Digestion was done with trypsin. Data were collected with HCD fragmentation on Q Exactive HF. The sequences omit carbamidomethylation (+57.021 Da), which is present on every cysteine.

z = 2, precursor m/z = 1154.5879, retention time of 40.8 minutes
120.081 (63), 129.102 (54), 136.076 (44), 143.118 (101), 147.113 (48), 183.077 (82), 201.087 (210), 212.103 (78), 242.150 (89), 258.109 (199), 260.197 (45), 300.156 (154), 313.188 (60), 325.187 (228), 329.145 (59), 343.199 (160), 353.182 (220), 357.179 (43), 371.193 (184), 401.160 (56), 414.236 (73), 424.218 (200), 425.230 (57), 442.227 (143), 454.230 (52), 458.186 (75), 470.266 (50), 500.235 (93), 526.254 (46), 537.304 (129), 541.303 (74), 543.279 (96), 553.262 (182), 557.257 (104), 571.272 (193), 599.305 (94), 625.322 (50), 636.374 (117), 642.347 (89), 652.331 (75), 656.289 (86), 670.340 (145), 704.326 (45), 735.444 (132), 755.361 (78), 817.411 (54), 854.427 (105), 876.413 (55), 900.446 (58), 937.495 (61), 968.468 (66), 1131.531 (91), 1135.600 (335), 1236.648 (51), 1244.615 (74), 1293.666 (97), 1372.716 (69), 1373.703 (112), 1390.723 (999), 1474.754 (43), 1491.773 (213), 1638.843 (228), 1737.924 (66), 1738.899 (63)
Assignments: 120.08 [immonium F]; 129.10 [y1-H2O]; 136.08 [immonium Y]; 147.11 [y1]; 183.08 [b2-H2O]; 201.09 [b2]; 242.15 [int(AGI)]; 258.11 [b3]; 260.20 [y2]; 300.16 [int(AEV)]; 313.19 [int(VVN)]; 343.20 [a4]; 353.18 [b4-H2O]; 357.18 [int(TPGT)]; 371.19 [b4]; 414.24 [a5]; 424.22 [b5-H2O]; 442.23 [b5]; 454.23 [int(PGTPT)]; 500.24 [int(PTSDV)]; 537.30 [y4]; 543.28 [a6]; 553.26 [b6-H2O]; 571.27 [b6]; 599.31 [int(PTSDVV)]; 636.37 [y5]; 642.35 [a7]; 652.33 [b7-H2O]; 670.34 [b7]; 735.44 [y6]; 817.41 [b8]; 900.45 [b9-H2O]; 937.50 [y8]; 1135.60 [y10]; 1236.65 [y11]; 1293.67 [y12]; 1372.72 [y13-H2O]; 1373.70 [y13-NH3]; 1390.72 [y13]; 1474.75 [y14-NH3]; 1491.77 [y14]; 1638.84 [y15]
Putative peptide: EAGIAEVFTPGTPTSDVVNYIK
Conf.: 99%
Modifications: none | Molecular formula: C104H162N24O35 | Theoretical neutral mass: 2307.1634 Da | Cleavages seen: 17 of 21 | Measured neutral mass: 2307.161 Da